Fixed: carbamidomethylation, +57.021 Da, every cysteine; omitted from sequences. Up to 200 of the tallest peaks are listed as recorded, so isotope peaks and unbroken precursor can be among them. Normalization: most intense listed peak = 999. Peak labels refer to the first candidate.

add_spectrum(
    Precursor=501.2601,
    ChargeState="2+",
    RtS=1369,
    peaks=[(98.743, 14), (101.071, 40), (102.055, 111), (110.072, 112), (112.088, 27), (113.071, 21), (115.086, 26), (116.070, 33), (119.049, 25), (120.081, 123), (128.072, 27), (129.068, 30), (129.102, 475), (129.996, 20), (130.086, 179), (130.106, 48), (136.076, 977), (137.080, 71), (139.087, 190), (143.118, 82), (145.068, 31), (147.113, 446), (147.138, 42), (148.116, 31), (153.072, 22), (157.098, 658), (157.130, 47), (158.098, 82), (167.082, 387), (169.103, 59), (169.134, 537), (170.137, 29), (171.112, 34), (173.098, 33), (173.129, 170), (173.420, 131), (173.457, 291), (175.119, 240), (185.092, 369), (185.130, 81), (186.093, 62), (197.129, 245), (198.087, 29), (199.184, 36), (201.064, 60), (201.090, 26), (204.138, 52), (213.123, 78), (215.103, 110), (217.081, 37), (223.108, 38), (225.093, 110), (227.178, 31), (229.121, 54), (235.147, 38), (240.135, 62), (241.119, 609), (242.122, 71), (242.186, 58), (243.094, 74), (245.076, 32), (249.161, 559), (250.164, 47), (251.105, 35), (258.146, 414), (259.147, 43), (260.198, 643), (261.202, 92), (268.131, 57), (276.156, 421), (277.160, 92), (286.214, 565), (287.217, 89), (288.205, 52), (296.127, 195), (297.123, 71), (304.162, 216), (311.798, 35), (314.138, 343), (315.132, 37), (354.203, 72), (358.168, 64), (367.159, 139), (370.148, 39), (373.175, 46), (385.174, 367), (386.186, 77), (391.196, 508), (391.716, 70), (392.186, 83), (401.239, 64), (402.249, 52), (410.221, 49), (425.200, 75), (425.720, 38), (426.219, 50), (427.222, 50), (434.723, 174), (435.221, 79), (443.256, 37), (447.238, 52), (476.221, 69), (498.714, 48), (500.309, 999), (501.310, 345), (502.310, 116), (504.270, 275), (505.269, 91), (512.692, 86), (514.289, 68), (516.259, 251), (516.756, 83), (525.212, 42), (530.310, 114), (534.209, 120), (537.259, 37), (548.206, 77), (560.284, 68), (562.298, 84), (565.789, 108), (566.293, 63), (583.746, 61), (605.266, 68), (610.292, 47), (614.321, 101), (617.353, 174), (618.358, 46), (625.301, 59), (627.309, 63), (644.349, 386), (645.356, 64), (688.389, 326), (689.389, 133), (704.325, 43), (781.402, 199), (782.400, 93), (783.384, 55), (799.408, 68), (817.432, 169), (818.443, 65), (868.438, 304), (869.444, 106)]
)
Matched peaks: 147.113 = y1, 276.156 = y2, 504.270 = y4, 617.353 = y5, 688.389 = y6, 817.432 = y7, 185.092 = b2, 314.138 = b3, 385.174 = b4, 129.102 = y1-H2O, 130.086 = y1-NH3, 258.146 = y2-H2O, 373.175 = y3-H2O, 167.082 = b2-H2O, 296.127 = b3-H2O, 367.159 = b4-H2O, 157.098 = a2, 102.055 = Imm-E, 130.106 = y1-H2O M+1, 148.116 = y1 M+1, 259.147 = y2-H2O M+1, 277.160 = y2 M+1, 505.269 = y4 M+1, 618.358 = y5 M+1, 689.389 = y6 M+1
Assignment: [Delta:H(2)C(2)]-ASEAIIDEK (very likely)
Theoretical neutral mass: 1000.5077 Da | Precursor mass error: -2.0 ppm | Intensity explained: 30%

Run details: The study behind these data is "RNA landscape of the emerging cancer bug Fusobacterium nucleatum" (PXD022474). In terms of species, the sample is from Fusobacterium nucleatum subsp. nucleatum ATCC 23726. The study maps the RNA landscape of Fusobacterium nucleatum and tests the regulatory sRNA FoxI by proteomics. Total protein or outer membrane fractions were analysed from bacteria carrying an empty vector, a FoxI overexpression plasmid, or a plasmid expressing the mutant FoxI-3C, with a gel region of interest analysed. Protein cleavage by trypsin. Setup: Orbitrap Fusion, HCD.